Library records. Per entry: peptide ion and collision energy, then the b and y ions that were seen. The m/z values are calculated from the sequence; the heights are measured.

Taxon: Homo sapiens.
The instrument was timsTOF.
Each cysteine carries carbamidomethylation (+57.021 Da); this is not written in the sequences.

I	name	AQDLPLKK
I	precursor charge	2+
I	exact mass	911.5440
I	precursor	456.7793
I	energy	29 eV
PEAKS
> 713.456 10000 = y6
> 485.345 9985 = y4
> 315.130 3271 = b3
> 598.429 2402 = y5
> 275.208 1852 = y2
> 525.267 1216 = b5
> 841.514 1143 = y7
> 388.292 1129 = y3
> 428.214 1057 = b4

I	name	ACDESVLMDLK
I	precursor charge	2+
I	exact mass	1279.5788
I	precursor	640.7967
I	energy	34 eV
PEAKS
> 1049.518 10000 = y9
> 805.449 7749 = y7
> 619.348 6460 = y5
> 476.145 5000 = b4
> 375.224 3750 = y3
> 934.491 3667 = y8
> 260.197 3374 = y2
> 662.245 3167 = b6
> 718.417 3042 = y6
> 506.264 2876 = y4
> 563.177 2749 = b5
> 347.102 1708 = b3

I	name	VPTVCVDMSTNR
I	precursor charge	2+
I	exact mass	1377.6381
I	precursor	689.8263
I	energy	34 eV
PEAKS
> 298.176 10000 = b3
> 982.408 8413 = y8
> 390.210 7241 = y3
> 608.282 6416 = y5
> 1182.524 6069 = y10
> 477.242 5933 = y4
> 1081.476 5723 = y9
> 1204.534 5586 = b11
> 723.309 5312 = y6
> 397.245 4897 = b4
> 771.371 4897 = b7
> 902.411 4482 = b8
> 557.275 4138 = b5
> 656.344 3447 = b6
> 822.377 3035 = y7
> 989.443 3035 = b9
> 1090.491 2966 = b10
> 1279.577 1724 = y11

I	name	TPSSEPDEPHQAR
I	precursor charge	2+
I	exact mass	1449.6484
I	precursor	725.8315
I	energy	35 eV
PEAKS
> 608.326 10000 = y5
> 599.267 8550 = b6
> 949.449 8115 = y8
> 374.215 7393 = y3
> 737.369 7100 = y6
> 502.214 5869 = b5
> 843.337 5435 = b8
> 1252.555 4058 = y11
> 1165.523 3479 = y10
> 852.396 2463 = y7

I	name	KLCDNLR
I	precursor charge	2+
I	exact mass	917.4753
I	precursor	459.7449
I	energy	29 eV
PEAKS
> 677.304 10000 = y5
> 790.388 8848 = y6
> 402.246 2507 = y3
> 517.273 1986 = y4
> 402.217 1108 = b3
> 288.203 929 = y2
> 631.287 887 = b5
> 242.186 733 = b2
> 744.371 520 = b6
> 517.244 452 = b4

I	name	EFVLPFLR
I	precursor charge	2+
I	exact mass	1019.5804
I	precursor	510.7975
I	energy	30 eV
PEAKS
> 645.408 10000 = y5
> 532.324 8638 = y4
> 744.477 5542 = y6
> 288.203 2426 = y2
> 277.118 1617 = b2
> 435.271 1519 = y3
> 376.187 730 = b3
> 489.271 375 = b4

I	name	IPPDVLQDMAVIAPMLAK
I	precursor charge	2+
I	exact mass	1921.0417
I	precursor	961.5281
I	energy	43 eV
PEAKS
> 559.327 10000 = y5
> 1287.680 7373 = y12
> 211.144 7271 = b2
> 635.376 6768 = b6
> 1044.594 5049 = y10
> 1400.764 4749 = y13
> 630.364 4646 = y6
> 1363.729 4443 = b13
> 1179.608 3838 = b11
> 522.292 3738 = b5
> 1009.502 3738 = b9
> 462.274 3333 = y4
> 878.462 2930 = b8
> 1292.692 2930 = b12

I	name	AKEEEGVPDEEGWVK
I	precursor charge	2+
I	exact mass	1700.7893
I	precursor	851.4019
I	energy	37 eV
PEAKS
> 959.447 10000 = y8
> 329.182 7954 = b3
> 1115.537 7085 = y10
> 743.357 5273 = b7
> 489.282 4883 = y4
> 644.289 4883 = b6
> 458.225 4409 = b4
> 618.325 4409 = y5
> 1502.665 3623 = y13
> 1244.579 3464 = y11
> 747.367 3071 = y6
> 1270.543 2598 = b12